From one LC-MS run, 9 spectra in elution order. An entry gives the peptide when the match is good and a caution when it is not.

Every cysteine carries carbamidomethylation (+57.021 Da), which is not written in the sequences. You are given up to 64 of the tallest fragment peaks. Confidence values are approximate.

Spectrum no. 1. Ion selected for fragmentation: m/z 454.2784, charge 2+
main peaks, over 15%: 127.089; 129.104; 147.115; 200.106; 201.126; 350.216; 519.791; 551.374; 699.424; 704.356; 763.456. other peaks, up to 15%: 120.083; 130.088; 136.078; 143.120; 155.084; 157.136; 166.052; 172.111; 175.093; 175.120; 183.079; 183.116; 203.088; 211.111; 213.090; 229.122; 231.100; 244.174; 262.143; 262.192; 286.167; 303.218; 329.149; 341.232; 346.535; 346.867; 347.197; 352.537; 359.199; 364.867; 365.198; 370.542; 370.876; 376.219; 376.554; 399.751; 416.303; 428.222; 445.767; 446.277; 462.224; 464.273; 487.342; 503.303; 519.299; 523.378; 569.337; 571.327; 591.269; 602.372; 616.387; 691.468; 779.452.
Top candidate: KYINTLR (very likely)
Theoretical neutral mass: 906.5287 Da
Precursor mass error: +14.9 ppm
Cleavages seen: 5 of 6
Protein match: Peptidase S51 dipeptidase E (BTBSAS_140004, A0A1D2L3E9)
Labelled peaks: 136.078 [Y immonium], 175.120 [y1], 445.767 [p-NH3²⁺], 503.303 [y4], 519.299 [b4], 616.387 [y5], 779.452 [y6]
Looks chimeric with: AMIEDAEK (2+), giving 147.115 [y1], 203.088 [b2], 347.197 [y3], 462.224 [y4], 591.269 [y5], 704.356 [y6]

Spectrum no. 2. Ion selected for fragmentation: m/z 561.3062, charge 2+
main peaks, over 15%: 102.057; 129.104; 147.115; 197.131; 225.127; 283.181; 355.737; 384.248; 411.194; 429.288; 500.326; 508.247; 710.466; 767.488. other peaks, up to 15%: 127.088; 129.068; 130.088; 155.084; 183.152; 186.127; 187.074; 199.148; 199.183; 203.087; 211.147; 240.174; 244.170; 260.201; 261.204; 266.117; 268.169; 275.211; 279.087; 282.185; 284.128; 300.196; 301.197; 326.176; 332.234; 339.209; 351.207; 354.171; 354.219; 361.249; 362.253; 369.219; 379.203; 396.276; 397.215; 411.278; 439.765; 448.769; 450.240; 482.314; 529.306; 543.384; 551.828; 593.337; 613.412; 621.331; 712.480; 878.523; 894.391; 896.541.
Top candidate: M[Oxidation]MMNLLKPK (long shot); alternatively MMM[Oxidation]NLLKPK (long shot); alternatively MM[Oxidation]MNLLKPK (long shot)
These differ only in where the modification sits.
Protein match: Ribonuclease J (rnjB, A0A1D2KR52)
Labelled peaks (first sequence): 130.088 [y1-NH3], 147.115 [y1], 244.170 [y2], 279.087 [b2], 712.480 [y6]

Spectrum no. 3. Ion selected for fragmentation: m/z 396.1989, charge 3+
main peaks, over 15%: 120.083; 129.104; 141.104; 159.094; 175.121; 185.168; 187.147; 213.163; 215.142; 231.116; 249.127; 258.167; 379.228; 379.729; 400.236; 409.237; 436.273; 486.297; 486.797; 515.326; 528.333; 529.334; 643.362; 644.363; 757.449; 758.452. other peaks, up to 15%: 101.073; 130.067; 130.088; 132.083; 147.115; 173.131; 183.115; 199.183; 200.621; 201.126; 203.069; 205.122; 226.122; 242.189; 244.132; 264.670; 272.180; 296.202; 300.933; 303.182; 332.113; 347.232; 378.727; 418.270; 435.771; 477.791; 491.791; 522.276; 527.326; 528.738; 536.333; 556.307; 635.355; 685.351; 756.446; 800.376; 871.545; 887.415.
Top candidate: IWSDEFPHR (very likely)
Theoretical neutral mass: 1185.5567 Da
Precursor mass error: +15.3 ppm
Cleavages seen: 6 of 8
Protein match: MarR family transcriptional regulator (BTBSAS_100013, A0A1D2L726)
Labelled peaks: 120.083 [F immonium], 159.094 [W immonium], 175.121 [y1], 205.122 [y3²⁺], 272.180 [a2], 409.237 [y3], 528.738 [y8-NH3²⁺], 556.307 [y4], 685.351 [y5], 800.376 [y6], 887.415 [y7]
Looks chimeric with: LVTLLDKPAGR (3+), giving 213.163 [b2], 303.182 [y3], 400.236 [y4], 528.333 [y5], 643.362 [y6], 756.446 [y7]

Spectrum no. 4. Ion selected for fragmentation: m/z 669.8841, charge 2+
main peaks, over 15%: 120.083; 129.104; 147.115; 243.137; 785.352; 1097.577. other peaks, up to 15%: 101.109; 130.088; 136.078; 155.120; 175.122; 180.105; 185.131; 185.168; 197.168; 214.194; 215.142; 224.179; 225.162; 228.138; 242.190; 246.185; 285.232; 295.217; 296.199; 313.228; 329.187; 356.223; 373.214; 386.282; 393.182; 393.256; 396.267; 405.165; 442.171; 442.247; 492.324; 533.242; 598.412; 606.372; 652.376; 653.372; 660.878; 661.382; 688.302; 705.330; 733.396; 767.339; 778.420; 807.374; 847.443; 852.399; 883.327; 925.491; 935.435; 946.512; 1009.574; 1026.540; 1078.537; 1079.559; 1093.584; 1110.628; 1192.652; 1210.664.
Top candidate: KIATFGDNVFVK (near certain)
Theoretical neutral mass: 1337.7343 Da
Precursor mass error: +14.4 ppm
Cleavages seen: 10 of 11
Labelled peaks: 101.109 [a1], 120.083 [F immonium], 129.104 [y1-H2O], 130.088 [y1-NH3], 147.115 [y1], 185.131 [internal IA], 214.194 [a2], 224.179 [b2-H2O], 225.162 [b2-NH3], 242.190 [b2], 246.185 [y2], 285.232 [a3], 295.217 [b3-H2O], 296.199 [b3-NH3], 313.228 [b3], 393.256 [y3], 396.267 [b4-H2O], 492.324 [y4], 606.372 [y5], 660.878 [p-H2O²⁺], 661.382 [p-H2O²⁺+i], 733.396 [b7], 778.420 [y7], 847.443 [b8], 925.491 [y8], 946.512 [b9], 1026.540 [y9], 1079.559 [y10-H2O], 1093.584 [b10], 1097.577 [y10], 1192.652 [b11], 1210.664 [y11]

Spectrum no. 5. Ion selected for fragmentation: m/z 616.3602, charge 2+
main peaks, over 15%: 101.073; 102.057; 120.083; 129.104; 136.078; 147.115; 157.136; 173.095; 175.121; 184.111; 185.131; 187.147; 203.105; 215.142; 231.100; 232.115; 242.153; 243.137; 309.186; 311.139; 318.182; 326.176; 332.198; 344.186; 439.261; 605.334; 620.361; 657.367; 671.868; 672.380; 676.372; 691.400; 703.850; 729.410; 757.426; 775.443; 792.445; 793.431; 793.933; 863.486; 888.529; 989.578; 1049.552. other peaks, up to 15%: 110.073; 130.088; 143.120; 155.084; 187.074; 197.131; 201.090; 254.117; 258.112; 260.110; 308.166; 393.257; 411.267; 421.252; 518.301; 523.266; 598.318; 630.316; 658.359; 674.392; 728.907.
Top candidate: ELTLVASSLGGGK (near certain)
Theoretical neutral mass: 1230.6820 Da
Precursor mass error: +19.4 ppm
Cleavages seen: 8 of 12
Protein match: L-serine deaminase (sdaAB, A0A2X0QQU0)
Labelled peaks: 102.057 [a1], 129.104 [y1-H2O], 130.088 [y1-NH3], 147.115 [y1], 215.142 [a2], 243.137 [b2], 318.182 [y4], 326.176 [b3-H2O], 344.186 [b3], 439.261 [b4-H2O], 518.301 [y6], 605.334 [y7], 658.359 [y8-H2O], 676.372 [y8], 757.426 [y9-H2O], 775.443 [y9], 888.529 [y10], 989.578 [y11]

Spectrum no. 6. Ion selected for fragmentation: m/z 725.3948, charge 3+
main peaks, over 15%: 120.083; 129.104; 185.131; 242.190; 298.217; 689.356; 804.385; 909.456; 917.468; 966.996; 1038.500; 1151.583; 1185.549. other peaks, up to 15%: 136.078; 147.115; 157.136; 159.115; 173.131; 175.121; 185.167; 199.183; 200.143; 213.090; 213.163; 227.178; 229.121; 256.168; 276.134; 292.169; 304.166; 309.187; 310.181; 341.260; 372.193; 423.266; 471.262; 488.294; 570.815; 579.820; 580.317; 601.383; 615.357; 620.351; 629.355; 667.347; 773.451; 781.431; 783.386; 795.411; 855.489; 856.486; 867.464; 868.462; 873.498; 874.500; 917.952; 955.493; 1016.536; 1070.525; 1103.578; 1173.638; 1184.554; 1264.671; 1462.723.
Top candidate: LKVGDKAPDFSVLDNGLEEK (very likely)
Theoretical neutral mass: 2173.1267 Da
Precursor mass error: +16.5 ppm
Cleavages seen: 9 of 19
Protein match: Thiol peroxidase (tpx, A0A291KH58)
Labelled peaks: 120.083 [F immonium], 129.104 [y1-H2O], 147.115 [y1], 242.190 [b2], 341.260 [b3], 372.193 [internal GDKA], 570.815 [b11-H2O²⁺], 579.820 [b11²⁺], 620.351 [b12-H2O²⁺], 629.355 [b12²⁺], 689.356 [y6], 804.385 [y7], 917.468 [y8], 966.996 [y18²⁺], 1016.536 [y9], 1103.578 [y10], 1462.723 [y13]
Looks chimeric with: ALLLENQSYIER (2+), giving 175.121 [y1], 185.131 [b2], 298.217 [b3], 304.166 [y2], 580.317 [y4], 667.347 [y5], 795.411 [y6], 909.456 [y7], 1038.500 [y8], 1151.583 [y9], 1264.671 [y10]

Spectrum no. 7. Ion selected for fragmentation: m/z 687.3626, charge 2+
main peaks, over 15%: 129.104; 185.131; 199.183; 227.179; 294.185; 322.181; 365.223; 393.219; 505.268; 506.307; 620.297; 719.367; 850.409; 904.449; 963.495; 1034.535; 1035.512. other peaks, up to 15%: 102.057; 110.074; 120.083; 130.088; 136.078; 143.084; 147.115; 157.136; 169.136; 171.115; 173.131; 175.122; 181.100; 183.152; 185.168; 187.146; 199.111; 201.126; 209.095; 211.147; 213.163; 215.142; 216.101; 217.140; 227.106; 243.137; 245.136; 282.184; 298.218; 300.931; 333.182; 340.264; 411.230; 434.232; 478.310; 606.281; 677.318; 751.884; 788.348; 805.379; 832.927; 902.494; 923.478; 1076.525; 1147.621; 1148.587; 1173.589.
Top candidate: EPLAIMVDATGEK (near certain)
Theoretical neutral mass: 1372.6908 Da
Precursor mass error: +14.4 ppm
Cleavages seen: 10 of 12
Labelled peaks: 102.057 [a1], 129.104 [y1-H2O], 130.088 [y1-NH3], 147.115 [y1], 157.136 [internal LA-CO], 183.152 [internal PL-CO], 185.131 [internal LA], 199.111 [a2], 209.095 [b2-H2O], 211.147 [internal PL], 217.140 [internal IM-CO], 227.106 [b2], 245.136 [internal IM], 282.184 [internal PLA], 298.218 [internal LAI], 322.181 [b3-H2O], 333.182 [y3], 393.219 [b4-H2O], 411.230 [b4], 434.232 [y4], 505.268 [y5], 506.307 [b5-H2O], 620.297 [y6], 719.367 [y7], 850.409 [y8], 963.495 [y9], 1034.535 [y10], 1147.621 [y11]

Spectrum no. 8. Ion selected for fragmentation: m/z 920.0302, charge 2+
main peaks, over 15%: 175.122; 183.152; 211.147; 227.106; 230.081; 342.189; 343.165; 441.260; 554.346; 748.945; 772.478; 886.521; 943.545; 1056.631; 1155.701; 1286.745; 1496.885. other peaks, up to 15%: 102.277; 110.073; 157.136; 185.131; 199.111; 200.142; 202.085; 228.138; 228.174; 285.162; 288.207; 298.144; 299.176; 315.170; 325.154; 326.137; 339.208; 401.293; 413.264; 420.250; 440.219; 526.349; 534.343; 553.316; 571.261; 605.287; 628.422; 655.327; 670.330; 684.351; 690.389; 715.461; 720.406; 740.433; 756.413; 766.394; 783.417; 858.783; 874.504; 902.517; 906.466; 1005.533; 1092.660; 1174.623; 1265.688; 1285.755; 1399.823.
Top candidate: NDIPLMVLGNGSNLIIR (near certain)
Theoretical neutral mass: 1838.0084 Da
Precursor mass error: +20.3 ppm
Cleavages seen: 14 of 16
Protein match: UDP-N-acetylenolpyruvoylglucosamine reductase (murB, A0A2X0PYL0)
Labelled peaks: 175.122 [y1], 183.152 [internal IP-CO], 200.142 [internal NL-CO], 202.085 [a2], 211.147 [internal IP], 228.138 [internal NL], 230.081 [b2], 285.162 [internal LGN], 288.207 [y2], 315.170 [a3], 325.154 [b3-H2O], 326.137 [b3-NH3], 342.189 [internal PLM], 343.165 [b3], 401.293 [y3], 440.219 [b4], 441.260 [internal PLMV], 554.346 [internal PLMVL], 628.422 [y5], 684.351 [b6], 715.461 [y6], 740.433 [y14-NH3²⁺], 748.945 [y14²⁺], 766.394 [b7-NH3], 772.478 [y7], 783.417 [b7], 886.521 [y8], 943.545 [y9], 1056.631 [y10], 1155.701 [y11], 1286.745 [y12], 1399.823 [y13], 1496.885 [y14]
Looks chimeric with: LAPEAEVNDGLFHVFIVTDSSVIER (3+), giving 185.131 [b2], 690.389 [y6], 906.466 [y8], 1005.533 [y9], 1265.688 [y11]

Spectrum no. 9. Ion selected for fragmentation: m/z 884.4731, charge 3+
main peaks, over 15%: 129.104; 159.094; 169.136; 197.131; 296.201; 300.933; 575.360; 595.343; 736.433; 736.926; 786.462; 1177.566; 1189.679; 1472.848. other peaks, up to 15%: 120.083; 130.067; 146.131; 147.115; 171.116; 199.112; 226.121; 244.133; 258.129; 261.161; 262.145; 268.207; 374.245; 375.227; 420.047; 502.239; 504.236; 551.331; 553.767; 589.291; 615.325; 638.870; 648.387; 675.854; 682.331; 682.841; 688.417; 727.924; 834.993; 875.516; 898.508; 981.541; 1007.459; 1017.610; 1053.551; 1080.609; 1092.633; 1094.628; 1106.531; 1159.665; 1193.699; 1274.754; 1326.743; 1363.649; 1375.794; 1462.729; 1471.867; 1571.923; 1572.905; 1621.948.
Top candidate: HDVPTDNIDVAWVPGAFEIPFIAK (very likely)
Theoretical neutral mass: 2650.3431 Da
Precursor mass error: +20.5 ppm
Cleavages seen: 8 of 23
Protein match: 6,7-dimethyl-8-ribityllumazine synthase (ribH, A0A1D2LNM6)
Labelled peaks: 120.083 [F immonium], 129.104 [y1-H2O], 147.115 [y1], 159.094 [W immonium], 226.121 [internal PGA], 502.239 [internal PGAFE], 504.236 [b9²⁺], 553.767 [b10²⁺], 575.360 [y5], 589.291 [b11²⁺], 595.343 [y11²⁺], 615.325 [internal PGAFEI], 682.331 [b12²⁺], 1007.459 [b9], 1092.633 [y10], 1106.531 [b10], 1177.566 [b11], 1189.679 [y11], 1363.649 [b12], 1462.729 [b13]
Looks chimeric with: VPVPTGSLTELVTVLDK (2+), giving 197.131 [b2], 262.145 [y2], 296.201 [b3], 375.227 [y3], 551.331 [b6], 981.541 [b10], 1094.628 [b11], 1193.699 [b12], 1375.794 [y13], 1472.848 [y14], 1571.923 [y15]

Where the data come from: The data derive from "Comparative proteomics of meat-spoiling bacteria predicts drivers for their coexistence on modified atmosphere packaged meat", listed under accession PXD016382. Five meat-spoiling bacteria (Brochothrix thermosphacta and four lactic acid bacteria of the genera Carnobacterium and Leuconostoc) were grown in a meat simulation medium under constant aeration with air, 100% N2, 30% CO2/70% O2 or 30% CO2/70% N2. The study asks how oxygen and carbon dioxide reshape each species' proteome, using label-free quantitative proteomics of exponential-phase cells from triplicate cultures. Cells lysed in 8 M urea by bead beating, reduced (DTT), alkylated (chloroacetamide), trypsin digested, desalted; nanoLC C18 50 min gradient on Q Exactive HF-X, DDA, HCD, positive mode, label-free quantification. Sample conditions: material: bacterial cells; medium: meat simulation medium; time: exponential growth phase. Cleaved with trypsin. Data were collected with HCD fragmentation on Q Exactive HF-X.